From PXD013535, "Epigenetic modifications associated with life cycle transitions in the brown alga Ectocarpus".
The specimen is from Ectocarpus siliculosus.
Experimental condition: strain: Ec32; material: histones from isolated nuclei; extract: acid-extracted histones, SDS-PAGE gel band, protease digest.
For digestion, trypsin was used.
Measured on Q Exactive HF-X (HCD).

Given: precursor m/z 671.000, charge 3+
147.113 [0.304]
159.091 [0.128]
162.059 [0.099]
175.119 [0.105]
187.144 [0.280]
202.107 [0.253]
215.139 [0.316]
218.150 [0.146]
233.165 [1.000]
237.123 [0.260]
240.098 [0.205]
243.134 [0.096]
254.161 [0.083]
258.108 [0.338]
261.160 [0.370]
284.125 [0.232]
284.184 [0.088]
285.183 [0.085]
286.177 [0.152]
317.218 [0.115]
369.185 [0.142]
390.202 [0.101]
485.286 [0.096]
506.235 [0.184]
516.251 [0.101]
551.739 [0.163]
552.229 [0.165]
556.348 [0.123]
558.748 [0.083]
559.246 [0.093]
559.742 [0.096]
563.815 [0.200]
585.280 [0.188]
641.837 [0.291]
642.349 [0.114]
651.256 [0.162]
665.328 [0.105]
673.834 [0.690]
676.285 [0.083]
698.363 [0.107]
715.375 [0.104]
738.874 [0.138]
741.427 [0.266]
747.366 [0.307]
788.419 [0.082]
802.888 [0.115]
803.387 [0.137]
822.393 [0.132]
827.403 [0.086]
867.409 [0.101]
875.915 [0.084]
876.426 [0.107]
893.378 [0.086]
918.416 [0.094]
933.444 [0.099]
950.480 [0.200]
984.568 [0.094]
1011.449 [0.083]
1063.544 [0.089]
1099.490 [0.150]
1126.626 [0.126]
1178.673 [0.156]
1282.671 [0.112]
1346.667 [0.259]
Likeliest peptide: FLEQFPADIQDM(+15.99)KDAVK
Posterior probability: 99%
Other possibilities: none in contention
Mods: oxidation on M12 | Calculated mass: 2009.9768 Da | Intensity explained: 40% | Cleavages seen: 7 of 16 | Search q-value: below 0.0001 | Protein's organism: Ectocarpus siliculosus | Order not shown by the fragments: F1-L2, P6-D8, I9-D14, A15-V16
Labelled peaks: 233.165 -> a2, 673.834 -> y12^2+, 261.160 -> b2, 747.366 -> y13^2+, 147.113 -> y1, 641.837 -> y12-64^2+, 1346.667 -> y12, 284.125 -> internal-PAD, 803.387 -> y14-17^2+ isotope, 802.888 -> y14-17^2+, 317.218 -> y3, 1282.671 -> y12-64, 665.328 -> b5, 867.409 -> y15-17^2+, 390.202 -> b3, 1063.544 -> y9, 875.915 -> y15^2+